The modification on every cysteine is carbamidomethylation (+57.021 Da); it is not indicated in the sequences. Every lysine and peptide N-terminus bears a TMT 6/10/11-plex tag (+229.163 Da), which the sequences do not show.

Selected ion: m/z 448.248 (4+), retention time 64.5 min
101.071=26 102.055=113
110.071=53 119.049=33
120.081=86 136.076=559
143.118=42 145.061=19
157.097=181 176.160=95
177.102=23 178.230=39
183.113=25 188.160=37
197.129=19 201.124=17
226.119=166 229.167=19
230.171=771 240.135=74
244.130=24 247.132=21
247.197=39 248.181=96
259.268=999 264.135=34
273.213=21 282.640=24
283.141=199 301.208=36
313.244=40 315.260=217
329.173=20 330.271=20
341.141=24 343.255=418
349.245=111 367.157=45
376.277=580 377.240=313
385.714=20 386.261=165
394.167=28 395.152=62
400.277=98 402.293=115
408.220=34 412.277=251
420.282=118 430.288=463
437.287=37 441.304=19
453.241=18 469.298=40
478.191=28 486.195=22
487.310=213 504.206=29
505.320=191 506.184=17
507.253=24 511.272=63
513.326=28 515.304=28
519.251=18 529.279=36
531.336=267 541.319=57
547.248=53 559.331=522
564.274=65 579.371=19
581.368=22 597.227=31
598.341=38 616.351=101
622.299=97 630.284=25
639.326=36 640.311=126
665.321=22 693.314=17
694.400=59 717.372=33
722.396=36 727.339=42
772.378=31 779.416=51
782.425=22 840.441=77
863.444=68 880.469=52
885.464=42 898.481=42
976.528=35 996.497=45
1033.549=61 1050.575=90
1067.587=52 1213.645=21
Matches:
1) LSEYGLQLQEK + an aluminium ion in place of three protons (+23.958 Da) (site open): 0.90
Organism: Bacillus subtilis | Observed mass: 1788.963 Da
Assignments: tag ion 230.171 | y1 376.277 | imm(Y) 136.076 | b3 559.331 | b2 430.288 | b1 343.255 | a3 531.336 | b2-H2O 412.277 | a1 315.260 | y3-NH3 640.311 | a2 402.293 | imm(E) 102.055 | y7-H2O 1050.575 | y2-H2O 511.272 | internal LQE[+23.9581] 395.152 | a4 694.400 | b3-H2O 541.319 | y5-H2O 880.469 | b5 779.416 | y5 898.481 | y2 529.279 | y3-H2O 639.326 | b4 722.396 | imm(Q) 101.071 | y8-H2O 1213.645 | y4^2+ 385.714 | y3^2+ 329.173

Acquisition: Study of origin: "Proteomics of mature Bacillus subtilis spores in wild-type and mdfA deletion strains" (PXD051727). Origin (species): Bacillus subtilis PY79. The sample: strain: PY79; material: mature spores; extract: high pH reversed-phase peptide fraction; fraction: 4. The peptides come from proteins digested with trypsin. Instrument = Orbitrap Fusion.